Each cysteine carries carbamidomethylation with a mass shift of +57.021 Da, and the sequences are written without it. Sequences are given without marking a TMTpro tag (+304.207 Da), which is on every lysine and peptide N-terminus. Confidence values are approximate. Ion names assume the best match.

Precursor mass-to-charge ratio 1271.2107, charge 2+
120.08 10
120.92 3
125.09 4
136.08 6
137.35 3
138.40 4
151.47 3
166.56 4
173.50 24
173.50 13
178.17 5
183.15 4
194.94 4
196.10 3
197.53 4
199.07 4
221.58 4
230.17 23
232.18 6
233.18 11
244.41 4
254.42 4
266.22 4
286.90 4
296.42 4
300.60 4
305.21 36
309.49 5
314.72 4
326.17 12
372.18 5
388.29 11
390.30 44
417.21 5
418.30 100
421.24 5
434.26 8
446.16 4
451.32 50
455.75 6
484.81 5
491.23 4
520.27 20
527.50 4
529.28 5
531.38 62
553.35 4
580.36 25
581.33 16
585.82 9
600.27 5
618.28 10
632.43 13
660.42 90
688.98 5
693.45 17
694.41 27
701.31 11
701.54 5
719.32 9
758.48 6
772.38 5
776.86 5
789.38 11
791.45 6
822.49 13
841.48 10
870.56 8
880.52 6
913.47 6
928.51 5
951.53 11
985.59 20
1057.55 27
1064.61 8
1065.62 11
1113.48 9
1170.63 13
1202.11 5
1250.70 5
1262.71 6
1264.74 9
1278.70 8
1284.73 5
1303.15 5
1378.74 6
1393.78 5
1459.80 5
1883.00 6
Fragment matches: y1 451.32, y2 580.36, y3 693.45, y4 822.49, y5 951.53, y6 1064.61, y8 1264.74, y9 1393.78, b1 418.30, b2 531.38, b3 660.42, b5 870.56, b6 985.59, b9 1378.74, b10-H2O 1459.80, a1 390.30, a3 632.43, PLD internal 326.17, IEE internal 372.18, PLDYE internal 618.28, PLDYET internal 719.32, immonium Y 136.08, intact tag 305.21
Putative peptide: LLEPLDYETVIEELEK 99%
Mods: only the fixed ones
Formula: C104[13C]14H191N19[15N]4O37
Mass error: -2.1 ppm
Explained intensity: 54%
Cleavages seen: 14 of 15
Source protein: Dedicator of cytokinesis 10 (Dock10, A0ABK0KZN9)
Measured neutral mass: 2540.407 Da
Order not fixed by the main ion series: P4-L5

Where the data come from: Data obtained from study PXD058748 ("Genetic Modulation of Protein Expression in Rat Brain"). organism=Rattus norvegicus. Digested with trypsin. These are HCD spectra acquired on Orbitrap Fusion.